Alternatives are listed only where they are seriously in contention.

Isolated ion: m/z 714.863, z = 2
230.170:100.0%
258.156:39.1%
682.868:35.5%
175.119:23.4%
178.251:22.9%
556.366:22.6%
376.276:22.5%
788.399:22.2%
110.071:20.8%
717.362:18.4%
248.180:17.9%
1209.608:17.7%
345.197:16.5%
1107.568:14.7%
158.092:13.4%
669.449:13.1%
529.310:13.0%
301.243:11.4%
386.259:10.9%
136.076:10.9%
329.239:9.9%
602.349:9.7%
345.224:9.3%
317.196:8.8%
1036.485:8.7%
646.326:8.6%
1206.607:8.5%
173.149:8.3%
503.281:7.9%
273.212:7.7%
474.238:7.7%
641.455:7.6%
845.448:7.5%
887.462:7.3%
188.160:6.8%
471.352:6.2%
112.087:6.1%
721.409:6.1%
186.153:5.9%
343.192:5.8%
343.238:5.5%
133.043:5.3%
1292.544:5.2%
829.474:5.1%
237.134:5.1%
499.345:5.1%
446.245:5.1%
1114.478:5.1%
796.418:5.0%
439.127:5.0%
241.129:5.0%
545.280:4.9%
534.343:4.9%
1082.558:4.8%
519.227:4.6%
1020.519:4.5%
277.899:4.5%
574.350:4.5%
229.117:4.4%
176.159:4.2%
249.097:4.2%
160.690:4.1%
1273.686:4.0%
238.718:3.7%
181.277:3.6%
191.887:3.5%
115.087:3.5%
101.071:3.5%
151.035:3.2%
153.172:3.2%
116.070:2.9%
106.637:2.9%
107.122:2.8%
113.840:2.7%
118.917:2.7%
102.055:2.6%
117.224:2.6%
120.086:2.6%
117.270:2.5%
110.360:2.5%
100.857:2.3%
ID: (tmt)-VGLGIC(cam)YDM(ox)R
Assignment confidence: high
Other possibilities: none close
Chemical formula: C58[13C]4H102N15[15N]O18S2 | Monoisotopic mass: 1427.7104 Da | Explained intensity: 40% | Measured neutral mass: 1427.711 Da | Residues the ladder does not order: Y7-D8
Fragment ions: 230.170 = cleaved tag, 258.156 = y2-CH4SO+, 175.119 = y1+, 556.366 = b4+, 1107.568 = b8+, 158.092 = y1-NH3+, 669.449 = b5+, 301.243 = a1+, 386.259 = b2+, 136.076 = imm. Y, 329.239 = b1+, 1036.485 = y9-CH4SO+, 641.455 = a5+, 471.352 = a3+, 112.087 = imm. R-NH3, 133.043 = imm. C(cam), 829.474 = b6+, 499.345 = b3+

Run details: This one is from Homo sapiens. Experimental condition: material: secretome (cell culture supernatant). The proteins underwent trypsin digestion. Instrument: Q Exactive.